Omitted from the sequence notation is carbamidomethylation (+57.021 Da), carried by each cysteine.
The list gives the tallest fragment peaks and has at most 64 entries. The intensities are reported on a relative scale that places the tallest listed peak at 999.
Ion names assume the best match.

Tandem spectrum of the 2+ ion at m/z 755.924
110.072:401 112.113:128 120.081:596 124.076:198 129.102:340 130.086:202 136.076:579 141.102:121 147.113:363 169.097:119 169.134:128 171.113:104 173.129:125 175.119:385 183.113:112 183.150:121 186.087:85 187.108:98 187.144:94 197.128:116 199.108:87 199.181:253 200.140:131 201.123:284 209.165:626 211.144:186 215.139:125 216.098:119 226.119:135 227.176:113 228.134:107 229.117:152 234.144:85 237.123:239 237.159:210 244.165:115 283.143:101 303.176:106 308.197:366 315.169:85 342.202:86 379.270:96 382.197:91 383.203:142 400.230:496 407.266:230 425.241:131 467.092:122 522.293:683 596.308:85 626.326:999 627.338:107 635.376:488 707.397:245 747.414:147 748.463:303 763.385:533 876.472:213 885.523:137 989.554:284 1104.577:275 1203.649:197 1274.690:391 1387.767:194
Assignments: 175.119 -> y1 +R | 303.176 -> y2 +Q | 400.230 -> y3 +P | 626.326 -> y5 +PE | 763.385 -> y6 +H | 382.197 -> y6^2 | 876.472 -> y7 +L | 989.554 -> y8 +L | 1104.577 -> y9 +D | 1203.649 -> y10 +V | 1274.690 -> y11 +A | 1387.767 -> y12 +L | 124.076 -> b1 +[Delta:H(2)C(2)]-P | 237.159 -> b2 +L | 308.197 -> b3 +A | 407.266 -> b4 +V | 522.293 -> b5 +D | 635.376 -> b6 +L | 748.463 -> b7 +L | 885.523 -> b8 +H | 383.203 -> y3-NH3 | 209.165 -> a2 | 379.270 -> a4 | 747.414 -> parent-NH3^2 | 171.113 -> int. AV | 199.181 -> int. LL-CO | 201.123 -> int. DL-CO | 226.119 -> int. PQ | 227.176 -> int. LL | 229.117 -> int. DL | 342.202 -> int. DLL | 110.072 -> H immonium
Suggested sequence: [Delta:H(2)C(2)]-PLAVDLLHPEPQR
Chance of being right: 0.85
Modified residues: an acetaldehyde adduct on the N-terminus
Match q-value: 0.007
From protein: Small ribosomal subunit protein eS27 (rps-27, Q9TXP0)
Residues: 2-14
Precursor neutral mass: 1509.833 Da

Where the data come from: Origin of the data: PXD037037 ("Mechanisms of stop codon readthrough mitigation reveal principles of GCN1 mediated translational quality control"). Organisms in this study: Caenorhabditis elegans and Homo sapiens. Protein digestion was performed with trypsin. Spectra were acquired by HCD fragmentation; the instrument was Q Exactive HF.